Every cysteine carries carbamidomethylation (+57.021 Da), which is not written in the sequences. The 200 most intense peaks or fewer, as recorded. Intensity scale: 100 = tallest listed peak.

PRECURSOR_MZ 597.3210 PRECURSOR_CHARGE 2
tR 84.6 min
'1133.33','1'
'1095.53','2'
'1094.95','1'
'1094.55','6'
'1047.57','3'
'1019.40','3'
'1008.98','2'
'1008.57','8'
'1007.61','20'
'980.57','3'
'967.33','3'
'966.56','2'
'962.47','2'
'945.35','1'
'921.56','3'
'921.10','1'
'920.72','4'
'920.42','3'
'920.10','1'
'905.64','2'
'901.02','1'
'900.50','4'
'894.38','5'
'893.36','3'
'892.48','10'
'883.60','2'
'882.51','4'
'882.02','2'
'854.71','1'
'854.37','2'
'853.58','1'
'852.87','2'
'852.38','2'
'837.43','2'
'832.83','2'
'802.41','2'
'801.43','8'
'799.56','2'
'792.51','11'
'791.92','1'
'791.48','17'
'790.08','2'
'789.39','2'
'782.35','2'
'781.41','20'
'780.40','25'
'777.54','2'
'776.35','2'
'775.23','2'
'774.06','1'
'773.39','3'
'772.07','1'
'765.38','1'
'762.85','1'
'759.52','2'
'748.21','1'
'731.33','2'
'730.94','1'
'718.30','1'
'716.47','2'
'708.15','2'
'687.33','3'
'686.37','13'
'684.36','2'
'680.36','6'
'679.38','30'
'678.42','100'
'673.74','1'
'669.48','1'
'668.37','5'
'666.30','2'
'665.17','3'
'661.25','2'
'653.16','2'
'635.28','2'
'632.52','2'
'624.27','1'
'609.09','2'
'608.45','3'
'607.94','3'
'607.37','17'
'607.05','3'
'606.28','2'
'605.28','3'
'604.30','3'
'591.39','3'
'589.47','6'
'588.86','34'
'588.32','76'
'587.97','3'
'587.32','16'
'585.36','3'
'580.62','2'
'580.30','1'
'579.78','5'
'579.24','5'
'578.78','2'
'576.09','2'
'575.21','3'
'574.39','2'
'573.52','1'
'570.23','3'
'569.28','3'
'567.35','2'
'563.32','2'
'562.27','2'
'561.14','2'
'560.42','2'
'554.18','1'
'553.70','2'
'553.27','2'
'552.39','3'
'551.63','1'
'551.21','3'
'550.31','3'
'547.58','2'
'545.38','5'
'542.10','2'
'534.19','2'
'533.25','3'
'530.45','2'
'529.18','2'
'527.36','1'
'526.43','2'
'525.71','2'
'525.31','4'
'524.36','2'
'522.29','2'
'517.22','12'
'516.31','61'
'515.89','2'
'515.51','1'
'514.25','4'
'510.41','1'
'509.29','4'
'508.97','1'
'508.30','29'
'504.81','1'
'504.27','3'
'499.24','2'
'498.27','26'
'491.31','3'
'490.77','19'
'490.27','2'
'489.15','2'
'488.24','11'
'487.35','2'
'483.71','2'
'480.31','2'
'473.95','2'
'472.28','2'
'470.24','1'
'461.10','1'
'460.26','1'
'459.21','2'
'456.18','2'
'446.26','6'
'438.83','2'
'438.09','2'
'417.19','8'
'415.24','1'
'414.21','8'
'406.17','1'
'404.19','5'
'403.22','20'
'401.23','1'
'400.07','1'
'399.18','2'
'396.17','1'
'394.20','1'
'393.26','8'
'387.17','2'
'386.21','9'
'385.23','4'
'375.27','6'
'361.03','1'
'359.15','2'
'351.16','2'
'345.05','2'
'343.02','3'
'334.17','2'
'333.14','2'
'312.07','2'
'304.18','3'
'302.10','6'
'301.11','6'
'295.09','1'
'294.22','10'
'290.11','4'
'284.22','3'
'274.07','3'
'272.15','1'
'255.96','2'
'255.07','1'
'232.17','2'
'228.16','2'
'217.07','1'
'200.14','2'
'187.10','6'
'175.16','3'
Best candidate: VSDTIAVDVFK
Probability correct: 99%
Elemental formula: C54H88N12O18
Precursor error: -5.4 ppm
Intensity explained: 54%
Protein: J domain-containing protein (AB1Y20_016849, A0AB34IDJ8)
Location: 240-250
Species: Prymnesium parvum
Measured neutral mass: 1192.627 Da
Residues whose order the peaks leave open: none
Peak assignments: b2 at 187.10, a3 at 274.07, b3-H2O at 284.22, y2 at 294.22, b3 at 302.10, b4-H2O at 385.23, b4-NH3 at 386.21, b4-NH3 iso1 at 387.17, y3 at 393.26, y3 iso1 at 394.20, b4 at 403.22, b4 iso1 at 404.19, y4-NH3 at 491.31, b5-H2O at 498.27, b5-H2O iso1 at 499.24, y4 at 508.30, b5 at 516.31, b5 iso1 at 517.22, b6-H2O at 569.28, b6 at 587.32, prec-H2O 2+ at 588.32, y5 at 607.37, b7-H2O at 668.37, b7-H2O iso1 at 669.48, y6 at 678.42, y6 iso1 at 679.38, b7 at 686.37, b7 iso1 at 687.33, y7 at 791.48, b8 at 801.43, b8 iso1 at 802.41, b9-H2O at 882.51, b9-H2O iso1 at 883.60, y8 at 892.48, y8 iso1 at 893.36, b9 at 900.50, y9 at 1007.61, y9 iso1 at 1008.57, b10 at 1047.57, y10 at 1094.55

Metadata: Source species: Prymnesium parvum. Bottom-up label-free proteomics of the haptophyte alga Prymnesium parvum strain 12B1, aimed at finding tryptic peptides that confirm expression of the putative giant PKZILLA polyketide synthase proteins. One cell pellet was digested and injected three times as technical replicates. Sample conditions: strain: 12B1; material: lyophilized cell pellet; extract: tryptic peptides (urea/SDS lysate). Peptides were generated by digestion with trypsin. Spectra were acquired by CID fragmentation; the instrument was Orbitrap Fusion. Expect fragment mass errors of up to 0.5 m/z.